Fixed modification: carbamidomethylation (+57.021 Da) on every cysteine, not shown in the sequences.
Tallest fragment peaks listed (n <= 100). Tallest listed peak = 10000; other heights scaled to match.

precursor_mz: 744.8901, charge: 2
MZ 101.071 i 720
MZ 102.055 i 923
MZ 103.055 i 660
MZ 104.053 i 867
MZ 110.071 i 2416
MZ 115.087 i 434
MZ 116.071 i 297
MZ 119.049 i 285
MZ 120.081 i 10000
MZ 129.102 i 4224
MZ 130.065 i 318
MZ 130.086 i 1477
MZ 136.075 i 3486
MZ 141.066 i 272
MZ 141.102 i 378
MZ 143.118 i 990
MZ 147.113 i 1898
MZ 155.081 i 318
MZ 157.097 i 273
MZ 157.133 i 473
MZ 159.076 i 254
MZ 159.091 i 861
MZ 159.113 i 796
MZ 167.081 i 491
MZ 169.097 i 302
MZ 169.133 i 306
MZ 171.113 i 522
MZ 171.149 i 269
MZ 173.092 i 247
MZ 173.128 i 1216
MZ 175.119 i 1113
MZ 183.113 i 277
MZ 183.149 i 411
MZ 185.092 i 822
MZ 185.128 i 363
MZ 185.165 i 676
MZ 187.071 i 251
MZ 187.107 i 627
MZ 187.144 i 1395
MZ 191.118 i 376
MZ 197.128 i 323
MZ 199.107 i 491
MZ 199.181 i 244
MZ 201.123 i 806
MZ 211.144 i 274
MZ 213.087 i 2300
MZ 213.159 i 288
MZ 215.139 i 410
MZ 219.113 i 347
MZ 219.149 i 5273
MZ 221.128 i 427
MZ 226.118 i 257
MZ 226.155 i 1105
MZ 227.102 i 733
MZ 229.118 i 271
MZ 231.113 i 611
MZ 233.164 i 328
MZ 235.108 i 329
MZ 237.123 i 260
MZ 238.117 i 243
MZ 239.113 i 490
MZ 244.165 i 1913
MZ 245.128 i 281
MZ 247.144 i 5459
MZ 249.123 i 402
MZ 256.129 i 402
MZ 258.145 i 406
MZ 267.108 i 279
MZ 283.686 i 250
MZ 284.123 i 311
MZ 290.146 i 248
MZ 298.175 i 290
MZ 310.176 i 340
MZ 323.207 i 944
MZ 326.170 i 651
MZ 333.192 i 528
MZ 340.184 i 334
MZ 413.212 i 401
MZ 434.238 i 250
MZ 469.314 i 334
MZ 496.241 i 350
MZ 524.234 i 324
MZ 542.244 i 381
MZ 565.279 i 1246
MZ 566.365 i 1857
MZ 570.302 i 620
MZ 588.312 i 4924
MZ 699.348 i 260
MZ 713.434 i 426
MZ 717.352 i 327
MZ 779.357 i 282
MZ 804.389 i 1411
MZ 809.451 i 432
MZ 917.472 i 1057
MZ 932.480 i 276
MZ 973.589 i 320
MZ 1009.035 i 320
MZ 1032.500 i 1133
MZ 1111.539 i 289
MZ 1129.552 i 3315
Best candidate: FVIPDISEPGTWK - 99%
Mods: none
Formula: C71H105N15O20
Calculated mass: 1487.7660 Da
Bond coverage: 10 of 12
Observed mass: 1487.766 Da
Cleavage: one end was not made by the enzyme
Order not fixed by the main ion series: F1-V2, P9-G10
Fragment annotation: 147.113 = y1 | 333.192 = y2 | 434.238 = y3 | 588.312 = y5 | 717.352 = y6 | 804.389 = y7 | 917.472 = y8 | 1032.500 = y9 | 1129.552 = y10 | 565.279 = y10++ | 247.144 = b2 | 129.102 = y1-H2O | 130.086 = y1-NH3 | 570.302 = y5-H2O | 699.348 = y6-H2O | 1111.539 = y10-H2O | 219.149 = a2 | 141.066 = internal-GT-H2O | 155.081 = internal-PG | 159.076 = internal-GT | 173.128 = internal-IS-CO | 183.113 = internal-IS-H2O | 183.149 = internal-IP-CO | 185.092 = internal-PD-CO | 185.165 = internal-VI-CO | 199.107 = internal-EP-CO | 201.123 = internal-IS | 211.144 = internal-IP | 213.087 = internal-PD | 213.159 = internal-VI | 227.102 = internal-EP | 229.118 = internal-DI | 238.117 = internal-PGT-H2O | 256.129 = internal-PGT | 284.123 = internal-EPG | 326.170 = internal-IPD | 542.244 = internal-PDISE | 102.055 = E immonium | 120.081 = F immonium | 159.091 = W immonium

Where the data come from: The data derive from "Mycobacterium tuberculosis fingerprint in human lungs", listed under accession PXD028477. Organisms in this study: Homo sapiens and Mycobacterium tuberculosis H37Rv. Sample details: material: exhaled breath condensate; extract: total protein, trypsin digest. Protein digestion was performed with trypsin. The data come from Q Exactive HF-X.